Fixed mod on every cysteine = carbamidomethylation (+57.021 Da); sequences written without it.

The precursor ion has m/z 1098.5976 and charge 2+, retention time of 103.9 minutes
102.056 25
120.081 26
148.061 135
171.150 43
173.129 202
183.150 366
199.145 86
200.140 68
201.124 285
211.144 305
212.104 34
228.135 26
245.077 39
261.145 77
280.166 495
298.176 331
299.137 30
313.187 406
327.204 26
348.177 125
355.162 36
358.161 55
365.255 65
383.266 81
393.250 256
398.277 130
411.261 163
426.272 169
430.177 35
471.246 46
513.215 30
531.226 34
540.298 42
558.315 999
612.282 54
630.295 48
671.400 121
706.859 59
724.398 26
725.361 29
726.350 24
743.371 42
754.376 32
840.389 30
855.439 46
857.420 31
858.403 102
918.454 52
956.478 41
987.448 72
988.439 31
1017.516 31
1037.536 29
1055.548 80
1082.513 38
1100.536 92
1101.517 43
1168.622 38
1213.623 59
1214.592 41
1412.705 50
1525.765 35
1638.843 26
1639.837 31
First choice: VVNIPNSMTVLDELLPISIE, 99%
Modifications: none
Elemental formula: C98H166N22O32S
Calculated monoisotopic mass: 2195.1759 Da
Bonds covered: 13 of 19
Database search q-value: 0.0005
Taxon: Marchantia polymorpha
Observed mass: 2195.181 Da
Labelled peaks: {"558.315": "y5", "280.166": "internal-PIS-H2O", "313.187": "b3", "298.176": "internal-PIS", "426.272": "b4", "411.261": "internal-LPIS", "148.061": "y1", "398.277": "a4", "348.177": "y3", "671.400": "y6", "199.145": "b2", "1055.548": "b10", "261.145": "y2", "358.161": "internal-LDE", "1412.705": "b13", "630.295": "internal-PNSMTV", "855.439": "b8", "471.246": "internal-LDEL", "171.150": "a2", "540.298": "y5-H2O", "956.478": "b9", "430.177": "internal-PNSM", "531.226": "internal-PNSMT", "299.137": "internal-PNS", "1037.536": "b10-H2O", "327.204": "internal-VNI", "724.398": "b7", "102.056": "immonium E"}

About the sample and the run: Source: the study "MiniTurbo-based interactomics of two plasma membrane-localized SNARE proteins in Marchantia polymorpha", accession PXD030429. Sample organism: Marchantia polymorpha. Cleaved with trypsin. Spectra were recorded on Q Exactive using HCD fragmentation.